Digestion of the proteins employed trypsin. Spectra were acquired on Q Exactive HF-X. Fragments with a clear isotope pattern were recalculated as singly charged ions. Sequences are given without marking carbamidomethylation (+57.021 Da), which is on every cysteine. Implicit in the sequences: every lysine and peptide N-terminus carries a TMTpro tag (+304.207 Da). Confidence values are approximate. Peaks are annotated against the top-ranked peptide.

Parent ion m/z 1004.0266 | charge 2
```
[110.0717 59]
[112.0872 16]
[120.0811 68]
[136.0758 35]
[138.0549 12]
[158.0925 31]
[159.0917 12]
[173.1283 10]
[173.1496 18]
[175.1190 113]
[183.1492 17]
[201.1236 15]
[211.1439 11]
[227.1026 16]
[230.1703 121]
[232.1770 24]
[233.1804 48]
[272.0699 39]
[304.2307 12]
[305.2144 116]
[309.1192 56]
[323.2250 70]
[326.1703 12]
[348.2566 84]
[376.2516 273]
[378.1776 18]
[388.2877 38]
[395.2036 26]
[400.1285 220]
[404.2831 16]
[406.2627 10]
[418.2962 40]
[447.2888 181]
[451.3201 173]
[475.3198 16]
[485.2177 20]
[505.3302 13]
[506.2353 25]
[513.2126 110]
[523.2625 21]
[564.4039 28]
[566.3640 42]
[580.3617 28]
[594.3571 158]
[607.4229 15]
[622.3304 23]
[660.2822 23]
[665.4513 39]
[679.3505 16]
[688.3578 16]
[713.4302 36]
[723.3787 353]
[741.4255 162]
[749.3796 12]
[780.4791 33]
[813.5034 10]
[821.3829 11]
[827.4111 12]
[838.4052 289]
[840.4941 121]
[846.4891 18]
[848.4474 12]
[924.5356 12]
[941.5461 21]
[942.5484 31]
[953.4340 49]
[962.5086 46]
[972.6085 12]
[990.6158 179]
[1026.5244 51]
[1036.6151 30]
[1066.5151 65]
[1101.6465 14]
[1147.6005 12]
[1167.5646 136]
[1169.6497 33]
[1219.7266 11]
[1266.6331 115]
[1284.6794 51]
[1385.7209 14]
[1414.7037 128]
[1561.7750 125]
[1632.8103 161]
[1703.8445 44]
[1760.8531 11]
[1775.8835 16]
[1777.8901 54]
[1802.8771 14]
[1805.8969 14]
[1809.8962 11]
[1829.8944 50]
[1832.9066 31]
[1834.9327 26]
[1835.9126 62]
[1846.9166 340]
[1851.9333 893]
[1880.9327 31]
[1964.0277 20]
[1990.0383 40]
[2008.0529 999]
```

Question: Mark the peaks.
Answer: 175.1190 [y(1)]; 395.2036 [y(3)]; 523.2625 [y(4)]; 622.3304 [y(5)]; 723.3787 [y(6)]; 838.4052 [y(7)]; 953.4340 [y(8)]; 1066.5151 [y(9)]; 1167.5646 [y(10)]; 1266.6331 [y(11)]; 376.2516 [b(1)]; 447.2888 [b(2)]; 594.3571 [b(3)]; 741.4255 [b(4)]; 840.4941 [b(5)]; 941.5461 [b(6)]; 1169.6497 [b(8)]; 1284.6794 [b(9)]; 1385.7209 [b(10)]; 158.0925 [y(1)-NH3]; 378.1776 [y(3)-NH3]; 506.2353 [y(4)-NH3]; 821.3829 [y(7)-NH3]; 1036.6151 [b(7)-H2O]; 348.2566 [a(1)]; 566.3640 [a(3)]; 713.4302 [a(4)]; 112.0872 [imm R-NH3]; 120.0811 [imm F]; 136.0758 [imm Y]; 305.2144 [intact tag]

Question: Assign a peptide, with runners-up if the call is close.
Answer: AAFFVTLDDTVQGYR
Estimated confidence: very strong, 99%
Close rivals: n/a

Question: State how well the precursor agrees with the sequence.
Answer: Calc. m/z 1004.0290, error -2.4 ppm.

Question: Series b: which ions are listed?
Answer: b1, b2, b3, b4, b5, b6, b8, b9 and b10.